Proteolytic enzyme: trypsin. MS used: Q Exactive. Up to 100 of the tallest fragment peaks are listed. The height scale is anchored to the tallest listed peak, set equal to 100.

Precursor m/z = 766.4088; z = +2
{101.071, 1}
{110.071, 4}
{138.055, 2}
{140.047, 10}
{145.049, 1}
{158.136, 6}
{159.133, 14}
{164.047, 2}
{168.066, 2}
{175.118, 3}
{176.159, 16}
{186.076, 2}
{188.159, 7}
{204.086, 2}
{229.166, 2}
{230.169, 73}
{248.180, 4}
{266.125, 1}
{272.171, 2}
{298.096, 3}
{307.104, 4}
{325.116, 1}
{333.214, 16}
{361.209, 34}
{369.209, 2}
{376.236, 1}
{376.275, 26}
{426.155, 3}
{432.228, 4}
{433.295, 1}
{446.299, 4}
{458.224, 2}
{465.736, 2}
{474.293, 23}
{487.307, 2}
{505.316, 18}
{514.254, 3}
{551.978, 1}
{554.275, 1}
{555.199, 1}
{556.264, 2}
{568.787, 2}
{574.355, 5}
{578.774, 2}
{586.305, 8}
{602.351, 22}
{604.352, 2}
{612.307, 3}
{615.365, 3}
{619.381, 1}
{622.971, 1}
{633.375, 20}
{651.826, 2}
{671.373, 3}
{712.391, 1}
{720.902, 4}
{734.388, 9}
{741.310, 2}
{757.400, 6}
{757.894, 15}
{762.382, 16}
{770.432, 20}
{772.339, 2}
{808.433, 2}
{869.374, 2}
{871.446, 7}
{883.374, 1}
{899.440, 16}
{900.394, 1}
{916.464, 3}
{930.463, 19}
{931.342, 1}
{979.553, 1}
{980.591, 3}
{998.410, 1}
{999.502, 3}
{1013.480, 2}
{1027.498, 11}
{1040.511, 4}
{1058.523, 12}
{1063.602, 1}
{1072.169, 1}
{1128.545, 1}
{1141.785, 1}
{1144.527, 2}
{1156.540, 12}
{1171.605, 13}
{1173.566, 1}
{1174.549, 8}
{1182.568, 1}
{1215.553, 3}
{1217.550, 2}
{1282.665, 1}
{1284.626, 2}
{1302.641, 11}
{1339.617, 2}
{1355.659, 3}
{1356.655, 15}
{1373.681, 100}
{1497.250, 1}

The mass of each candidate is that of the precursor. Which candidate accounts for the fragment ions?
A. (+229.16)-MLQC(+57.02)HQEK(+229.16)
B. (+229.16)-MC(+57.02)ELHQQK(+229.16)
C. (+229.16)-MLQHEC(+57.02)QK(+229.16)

Answer: A

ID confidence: 99%
Peak annotations:
* 376.275 = y(1)
* 505.316 = y(2)
* 633.375 = y(3)
* 770.432 = y(4)
* 930.463 = y(5)
* 465.736 = y(5)(2+)
* 1058.523 = y(6)
* 1171.605 = y(7)
* 586.305 = y(7)(2+)
* 361.209 = b(1)
* 474.293 = b(2)
* 602.351 = b(3)
* 762.382 = b(4)
* 899.440 = b(5)
* 1027.498 = b(6)
* 514.254 = b(6)(2+)
* 1156.540 = b(7)
* 578.774 = b(7)(2+)
* 487.307 = y(2)-H2O
* 615.365 = y(3)-H2O
* 1040.511 = y(6)-H2O
* 333.214 = a(1)
* 446.299 = a(2)
* 574.355 = a(3)
* 734.388 = a(4)
* 871.446 = a(5)
* 999.502 = a(6)
* 1128.545 = a(7)
* 757.400 = precursor-H2O(2+)
* 757.894 = precursor-NH3(2+)
* 266.125 = int. HQ
* 298.096 = int. C(+57.02)H
* 426.155 = int. QC(+57.02)H
* 555.199 = int. C(+57.02)HQE
* 101.071 = imm Q
* 110.071 = imm H
* 230.169 = whole tag